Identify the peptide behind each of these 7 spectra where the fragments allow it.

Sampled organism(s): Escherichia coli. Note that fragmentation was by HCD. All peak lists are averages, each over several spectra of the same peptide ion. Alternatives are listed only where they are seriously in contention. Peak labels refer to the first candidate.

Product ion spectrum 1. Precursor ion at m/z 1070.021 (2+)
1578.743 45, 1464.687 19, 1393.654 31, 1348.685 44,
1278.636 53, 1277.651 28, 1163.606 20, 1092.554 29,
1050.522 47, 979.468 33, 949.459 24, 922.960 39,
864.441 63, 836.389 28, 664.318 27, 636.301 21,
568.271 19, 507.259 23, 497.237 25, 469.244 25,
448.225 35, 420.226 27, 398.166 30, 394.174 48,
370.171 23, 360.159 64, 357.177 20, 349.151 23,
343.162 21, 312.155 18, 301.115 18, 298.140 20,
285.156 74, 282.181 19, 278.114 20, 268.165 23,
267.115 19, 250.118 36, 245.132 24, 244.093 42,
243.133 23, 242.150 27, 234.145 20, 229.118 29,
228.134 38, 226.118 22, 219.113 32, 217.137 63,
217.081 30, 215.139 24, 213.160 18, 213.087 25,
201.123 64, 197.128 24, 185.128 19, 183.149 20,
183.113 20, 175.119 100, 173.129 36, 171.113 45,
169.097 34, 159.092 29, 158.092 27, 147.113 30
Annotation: 175.119 [y1] | 664.318 [y6] | 864.441 [y8] | 979.468 [y9] | 1092.554 [y10] | 1278.636 [y11] | 1393.654 [y12] | 1464.687 [y13] | 1578.743 [y14] | 171.113 [b2] | 285.156 [b3] | 158.092 [y1-NH3] | 301.115 [internal NAD] | 349.151 [internal ANY] | 159.092 [imm W]
Interpretation: VANYINADWIDSLTATSER 0.99
Molecular formula: C93H143N25O33
Explained intensity: 30%
Bonds covered: 11 of 18

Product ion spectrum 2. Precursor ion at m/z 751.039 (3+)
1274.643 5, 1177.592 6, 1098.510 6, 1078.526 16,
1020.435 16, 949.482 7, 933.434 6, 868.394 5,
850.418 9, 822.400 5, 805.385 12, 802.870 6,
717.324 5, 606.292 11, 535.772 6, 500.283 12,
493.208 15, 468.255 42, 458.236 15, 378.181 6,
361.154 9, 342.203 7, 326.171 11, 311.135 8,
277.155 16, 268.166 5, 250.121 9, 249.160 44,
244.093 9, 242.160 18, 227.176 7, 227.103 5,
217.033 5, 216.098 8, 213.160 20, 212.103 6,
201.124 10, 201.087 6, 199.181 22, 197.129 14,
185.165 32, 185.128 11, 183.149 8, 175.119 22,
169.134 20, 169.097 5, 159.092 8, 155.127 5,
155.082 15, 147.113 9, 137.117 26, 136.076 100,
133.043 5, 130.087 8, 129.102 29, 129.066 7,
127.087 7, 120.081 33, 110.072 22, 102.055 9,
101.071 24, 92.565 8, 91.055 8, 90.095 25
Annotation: 147.113 [y1] | 250.121 [y2] | 378.181 [y3] | 493.208 [y4] | 606.292 [y5] | 805.385 [y7] | 213.160 [b2] | 342.203 [b3] | 129.102 [y1-H2O] | 130.087 [y1-NH3] | 361.154 [y3-NH3] | 717.324 [y6-NH3] | 185.165 [a2] | 101.071 [imm Q] | 102.055 [imm E] | 136.076 [imm Y]
Interpretation: VLEAGGYSQLATQQAQIDQCK 0.90
Molecular formula: C95H155N27O34S
Explained intensity: 34%
Bonds covered: 8 of 20
Species: Escherichia coli

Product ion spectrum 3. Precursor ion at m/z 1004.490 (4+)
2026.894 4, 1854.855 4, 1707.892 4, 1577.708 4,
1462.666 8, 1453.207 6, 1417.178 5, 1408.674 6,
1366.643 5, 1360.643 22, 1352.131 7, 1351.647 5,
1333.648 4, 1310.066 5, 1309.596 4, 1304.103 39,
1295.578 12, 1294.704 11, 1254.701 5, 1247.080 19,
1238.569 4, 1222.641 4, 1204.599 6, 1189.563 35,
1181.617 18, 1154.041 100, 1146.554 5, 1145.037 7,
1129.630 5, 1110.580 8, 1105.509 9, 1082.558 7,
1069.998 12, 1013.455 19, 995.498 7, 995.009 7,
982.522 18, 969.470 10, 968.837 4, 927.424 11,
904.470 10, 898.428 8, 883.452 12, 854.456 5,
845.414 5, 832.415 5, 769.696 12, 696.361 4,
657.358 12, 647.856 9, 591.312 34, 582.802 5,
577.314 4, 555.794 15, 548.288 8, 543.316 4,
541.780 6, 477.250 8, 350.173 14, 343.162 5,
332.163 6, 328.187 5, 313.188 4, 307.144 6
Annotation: 307.144 [y2] | 477.250 [y4] | 548.288 [y5] | 832.415 [y7] | 1204.599 [y10] | 1462.666 [y12] | 1577.708 [y13] | 927.424 [y15 2+] | 1013.455 [y17 2+] | 1069.998 [y18 2+] | 1105.509 [y19 2+] | 1154.041 [y20 2+] | 769.696 [y20 3+] | 1189.563 [y21 2+] | 1247.080 [y22 2+] | 328.187 [b3] | 543.316 [b5] | 657.358 [b6] | 883.452 [b8] | 982.522 [b9] | 1110.580 [b10] | 555.794 [b10 2+] | 1181.617 [b11] | 591.312 [b11 2+] | 1294.704 [b12] | 647.856 [b12 2+] | 1145.037 [y20-H2O 2+] | 1238.569 [y22-NH3 2+] | 1295.578 [y23-H2O 2+] | 1352.131 [y24-H2O 2+] | 1408.674 [y25-H2O 2+] | 582.802 [b11-NH3 2+] | 313.188 [internal QAL]
Interpretation: VLDSKNPEVQALLN[Deamidated]DAPALGDYLDEESREHFAGLC[Carbamidomethyl]K 0.99
Molecular formula: C174H272N46O61S
Explained intensity: 66%
Bonds covered: 22 of 35
Species: Escherichia coli

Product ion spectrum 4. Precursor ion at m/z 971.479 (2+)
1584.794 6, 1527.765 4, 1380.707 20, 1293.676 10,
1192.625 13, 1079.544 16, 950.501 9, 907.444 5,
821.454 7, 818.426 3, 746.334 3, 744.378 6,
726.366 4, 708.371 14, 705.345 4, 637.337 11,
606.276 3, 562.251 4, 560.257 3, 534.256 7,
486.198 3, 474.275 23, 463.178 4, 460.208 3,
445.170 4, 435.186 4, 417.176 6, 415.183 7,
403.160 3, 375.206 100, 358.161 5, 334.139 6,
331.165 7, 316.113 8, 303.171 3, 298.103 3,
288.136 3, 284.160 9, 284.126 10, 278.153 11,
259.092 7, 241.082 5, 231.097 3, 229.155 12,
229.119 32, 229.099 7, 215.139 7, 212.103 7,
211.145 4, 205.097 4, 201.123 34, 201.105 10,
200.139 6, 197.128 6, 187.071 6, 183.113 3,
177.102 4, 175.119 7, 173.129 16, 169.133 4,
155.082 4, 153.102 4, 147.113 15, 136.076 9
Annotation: 147.113 [y1] | 278.153 [y2] | 375.206 [y3] | 474.275 [y4] | 637.337 [y5] | 708.371 [y6] | 821.454 [y7] | 950.501 [y8] | 1079.544 [y9] | 1192.625 [y10] | 1293.676 [y11] | 1380.707 [y12] | 1527.765 [y13] | 1584.794 [y14] | 229.119 [b2] | 358.161 [b3] | 415.183 [b4] | 562.251 [b5] | 201.123 [a2] | 534.256 [a5] | 169.133 [internal VP-CO] | 177.102 [internal GF-CO] | 187.071 [internal EG] | 197.128 [internal VP] | 201.105 [internal PM-CO] | 205.097 [internal GF] | 215.139 [internal TL] | 229.099 [internal PM] | 231.097 [internal EE-CO] | 241.082 [internal EE-H2O] | 259.092 [internal EE] | 298.103 [internal EEG-H2O] | 316.113 [internal EEG] | 334.139 [internal EGF] | 463.178 [internal EEGF] | 136.076 [imm Y]
Interpretation: VEEGFSTLEELAYVPMK 0.99
Molecular formula: C88H136N18O29S
Explained intensity: 75%
Bonds covered: 15 of 16
Species: Escherichia coli

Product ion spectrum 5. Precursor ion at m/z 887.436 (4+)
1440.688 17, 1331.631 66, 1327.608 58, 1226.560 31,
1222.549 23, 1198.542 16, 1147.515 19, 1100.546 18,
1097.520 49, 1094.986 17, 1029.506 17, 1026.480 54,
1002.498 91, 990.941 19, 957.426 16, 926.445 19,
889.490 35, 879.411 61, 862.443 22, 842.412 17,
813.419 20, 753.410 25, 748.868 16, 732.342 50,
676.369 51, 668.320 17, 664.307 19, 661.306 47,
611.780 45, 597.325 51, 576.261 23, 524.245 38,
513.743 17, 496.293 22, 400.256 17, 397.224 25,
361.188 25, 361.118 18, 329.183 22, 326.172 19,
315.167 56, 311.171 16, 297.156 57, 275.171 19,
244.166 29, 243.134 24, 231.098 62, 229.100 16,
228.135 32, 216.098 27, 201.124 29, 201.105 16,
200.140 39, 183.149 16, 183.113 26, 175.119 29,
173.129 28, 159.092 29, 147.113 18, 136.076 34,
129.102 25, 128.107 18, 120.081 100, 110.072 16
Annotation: 175.119 [y1] | 524.245 [y4] | 661.306 [y5] | 732.342 [y6] | 879.411 [y7] | 1026.480 [y8] | 513.743 [y8 2+] | 1097.520 [y9] | 1226.560 [y10] | 1327.608 [y11] | 664.307 [y11 2+] | 1440.688 [y12] | 1147.515 [y19 2+] | 1331.631 [y23 2+] | 201.124 [b2] | 183.113 [b2-H2O] | 173.129 [a2] | 200.140 [internal QV-CO] | 228.135 [internal QV] | 231.098 [internal TE] | 243.134 [internal EL] | 361.118 [internal C[Carbamidomethyl]EA] | 110.072 [imm H] | 120.081 [imm F] | 136.076 [imm Y]
Interpretation: VTN[Deamidated]LTELLPGITHEQVC[Carbamidomethyl]EAITEAFFAHYGER 0.75; VTNLTELLPGITHEQ[Deamidated]VC[Carbamidomethyl]EAITEAFFAHYGER 0.15
Localization is not certain.
Species: Escherichia coli

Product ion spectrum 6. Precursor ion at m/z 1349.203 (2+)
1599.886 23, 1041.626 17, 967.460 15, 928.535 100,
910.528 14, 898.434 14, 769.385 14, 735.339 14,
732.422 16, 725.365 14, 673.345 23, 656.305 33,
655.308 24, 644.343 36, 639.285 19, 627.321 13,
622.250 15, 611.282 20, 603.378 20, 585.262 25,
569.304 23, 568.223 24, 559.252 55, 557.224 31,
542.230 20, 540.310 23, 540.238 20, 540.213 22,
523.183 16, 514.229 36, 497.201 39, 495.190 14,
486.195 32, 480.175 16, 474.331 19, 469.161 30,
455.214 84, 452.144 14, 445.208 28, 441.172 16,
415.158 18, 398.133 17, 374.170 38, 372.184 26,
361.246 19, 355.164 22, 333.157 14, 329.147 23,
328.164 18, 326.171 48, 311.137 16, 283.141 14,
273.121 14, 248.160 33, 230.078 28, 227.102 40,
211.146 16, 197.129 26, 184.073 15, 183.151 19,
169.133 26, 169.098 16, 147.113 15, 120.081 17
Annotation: 147.113 [y1] | 248.160 [y2] | 361.246 [y3] | 474.331 [y4] | 603.378 [y5] | 732.422 [y6] | 928.535 [y8] | 1041.626 [y9] | 1599.886 [y14] | 329.147 [b3] | 514.229 [b5] | 585.262 [b6] | 656.305 [b7] | 769.385 [b8] | 898.434 [b9] | 910.528 [y8-H2O] | 311.137 [b3-H2O] | 497.201 [b5-NH3] | 639.285 [b7-NH3] | 967.460 [b10-H2O] | 326.171 [internal PVE] | 328.164 [internal ANAA] | 333.157 [internal FAN] | 372.184 [internal EEL] | 374.170 [internal PEF] | 415.158 [internal N[Deamidated]NAN] | 445.208 [internal PEFA] | 455.214 [internal PVEE] | 559.252 [internal PEFAN] | 120.081 [imm F]
Interpretation: VN[Deamidated]NANAALESLPEFANLPVEELITK 0.45; VNNAN[Deamidated]AALESLPEFANLPVEELITK 0.25; VNN[Deamidated]ANAALESLPEFANLPVEELITK 0.25
Localization is not certain.
Species: Escherichia coli

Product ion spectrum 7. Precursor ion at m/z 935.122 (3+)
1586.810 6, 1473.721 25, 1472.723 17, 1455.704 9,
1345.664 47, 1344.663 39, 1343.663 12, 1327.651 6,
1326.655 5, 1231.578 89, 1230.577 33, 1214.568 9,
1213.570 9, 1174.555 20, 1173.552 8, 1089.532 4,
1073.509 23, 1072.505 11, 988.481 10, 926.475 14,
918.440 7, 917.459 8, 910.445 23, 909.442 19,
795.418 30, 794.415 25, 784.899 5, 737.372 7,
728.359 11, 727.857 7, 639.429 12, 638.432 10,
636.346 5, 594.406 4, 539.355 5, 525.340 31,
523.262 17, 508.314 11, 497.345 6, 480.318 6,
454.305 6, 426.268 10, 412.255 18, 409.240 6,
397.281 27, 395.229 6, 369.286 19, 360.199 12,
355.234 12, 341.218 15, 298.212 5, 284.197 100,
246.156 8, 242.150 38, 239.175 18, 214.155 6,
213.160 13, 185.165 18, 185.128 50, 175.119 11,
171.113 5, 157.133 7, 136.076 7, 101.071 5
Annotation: 988.481 [y8] | 1089.532 [y9] | 1073.509 [y19 2+] | 213.160 [b2] | 1072.505 [y9-NH3] | 1343.663 [y24-H2O 2+] | 185.165 [a2] | 136.076 [imm Y]
Interpretation: VLSDNEKLMDDLGANVTPAIYYM[Oxidation]SK 0.60; anything else 0.40